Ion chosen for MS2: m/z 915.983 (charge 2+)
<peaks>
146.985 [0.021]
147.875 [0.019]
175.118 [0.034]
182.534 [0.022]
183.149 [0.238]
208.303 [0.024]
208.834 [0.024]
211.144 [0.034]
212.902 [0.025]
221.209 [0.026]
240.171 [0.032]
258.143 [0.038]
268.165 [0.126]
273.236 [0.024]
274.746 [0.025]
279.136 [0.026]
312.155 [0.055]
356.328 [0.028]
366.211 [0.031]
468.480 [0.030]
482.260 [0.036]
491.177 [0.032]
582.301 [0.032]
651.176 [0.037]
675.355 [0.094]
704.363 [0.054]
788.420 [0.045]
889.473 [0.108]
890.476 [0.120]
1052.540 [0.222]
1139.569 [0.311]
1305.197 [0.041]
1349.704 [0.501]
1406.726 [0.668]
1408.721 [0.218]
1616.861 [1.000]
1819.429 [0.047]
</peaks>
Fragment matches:
y1 175.12
y8 788.42
y9 889.47
y10 1052.54
y11 1139.57
y13 1349.70
y13++ 675.36
y14 1406.73
y16 1616.86
b3 312.16
b5 482.26
internal PI-CO 183.15
internal PI 211.14
internal PIG 268.17
y9 13C 890.48
Peptide call: VDPIGPLSYTGGVSELAR, 99%
Chemical formula: C81H131N21O27
Calculated mass: 1829.9523 Da
Share of listed intensity explained: 81%
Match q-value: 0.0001
Protein match: DmX-like protein 2 (Dmxl2, Q8BPN8)
Location: 729-746
Residues whose order the peaks leave open: V1-D2, P6-L7, G11-A17

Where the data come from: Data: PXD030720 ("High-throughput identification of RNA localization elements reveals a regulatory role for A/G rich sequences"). This one is from Mus musculus. The study identifies RNA sequence elements in mouse 3′ UTRs that direct transcripts to neurites, using a massively parallel reporter assay in neuronal cell lines. Proteins binding the identified localization elements were found by pull-down with desthiobiotinylated RNA probes from lysates of differentiated CAD or N2a cells, followed by LC-MS/MS. The sample: material: RNA pull-down eluate from differentiated neuronal cell lysate; extract: desthiobiotinylated RNA affinity purification. The enzyme used for digestion was trypsin. Acquisition was done on Q Exactive HF. Fragment m/z values are singly charged equivalents where a charge could be assigned, and as recorded otherwise.